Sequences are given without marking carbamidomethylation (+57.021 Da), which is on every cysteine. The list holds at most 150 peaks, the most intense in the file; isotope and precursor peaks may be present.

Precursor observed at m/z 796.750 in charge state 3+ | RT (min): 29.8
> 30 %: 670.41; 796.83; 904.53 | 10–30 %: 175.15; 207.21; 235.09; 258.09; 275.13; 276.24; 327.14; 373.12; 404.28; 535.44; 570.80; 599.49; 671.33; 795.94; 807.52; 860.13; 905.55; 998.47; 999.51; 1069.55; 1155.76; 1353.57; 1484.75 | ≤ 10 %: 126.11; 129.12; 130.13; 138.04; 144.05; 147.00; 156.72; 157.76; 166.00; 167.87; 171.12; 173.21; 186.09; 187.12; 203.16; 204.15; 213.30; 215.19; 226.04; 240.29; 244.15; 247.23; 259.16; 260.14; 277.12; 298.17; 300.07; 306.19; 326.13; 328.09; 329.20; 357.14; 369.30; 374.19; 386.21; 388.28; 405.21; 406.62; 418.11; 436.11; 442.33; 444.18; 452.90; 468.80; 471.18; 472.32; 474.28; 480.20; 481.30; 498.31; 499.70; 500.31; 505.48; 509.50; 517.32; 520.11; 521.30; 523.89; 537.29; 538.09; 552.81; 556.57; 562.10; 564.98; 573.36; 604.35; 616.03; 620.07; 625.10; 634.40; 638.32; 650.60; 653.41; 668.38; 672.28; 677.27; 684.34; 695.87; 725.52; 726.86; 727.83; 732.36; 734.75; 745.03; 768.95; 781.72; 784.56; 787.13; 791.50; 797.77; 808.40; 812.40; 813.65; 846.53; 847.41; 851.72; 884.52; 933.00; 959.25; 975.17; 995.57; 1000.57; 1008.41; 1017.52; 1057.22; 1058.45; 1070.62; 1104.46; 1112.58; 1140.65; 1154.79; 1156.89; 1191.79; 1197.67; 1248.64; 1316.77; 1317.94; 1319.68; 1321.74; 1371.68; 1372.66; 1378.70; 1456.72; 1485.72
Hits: {"RLVEGEQADAAGSSLPHPTVPTR": "near certain"}
Intensity explained: 43%
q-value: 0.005
Residues whose order the peaks leave open: R1-V3, G5-E6, A8-D9
Peaks accounted for: 175.15 y(1), 276.24 y(2), 373.12 y(3), 187.12 y(3)(2+), 472.32 y(4), 573.36 y(5), 670.41 y(6), 807.52 y(7), 404.28 y(7)(2+), 904.53 y(8), 452.90 y(8)(2+), 1017.52 y(9), 1191.79 y(11), 1248.64 y(12), 625.10 y(12)(2+), 1319.68 y(13), 695.87 y(14)(2+), 369.30 b(3), 498.31 b(4), 684.34 b(6), 812.40 b(7), 998.47 b(9), 499.70 b(9)(2+), 1069.55 b(10), 535.44 b(10)(2+), 1140.65 b(11), 570.80 b(11)(2+), 1197.67 b(12), 599.49 b(12)(2+), 1371.68 b(14), 1484.75 b(15), 860.13 b(17)(2+), 1057.22 b(21)(2+), 653.41 y(6)-NH3, 537.29 b(5)-H2O, 129.12 a(1), 999.51 b(20)-H2O(2+) or y(9)-H2O, 374.19 y(3) isotope, 671.33 y(6) isotope, 808.40 y(7) isotope, 905.55 y(8) isotope, 1070.62 b(10) isotope, 1372.66 b(14) isotope, 1485.72 b(15) isotope

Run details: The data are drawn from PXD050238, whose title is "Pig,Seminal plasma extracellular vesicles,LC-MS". Derived from Sus scrofa domesticus. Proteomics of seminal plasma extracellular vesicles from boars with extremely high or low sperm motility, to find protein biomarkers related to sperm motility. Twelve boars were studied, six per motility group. Protein digestion was performed with trypsin. Peptides were fragmented with HCD and the spectra were recorded on Orbitrap Fusion. Fragments were measured at unit resolution, so match them within 0.5 m/z.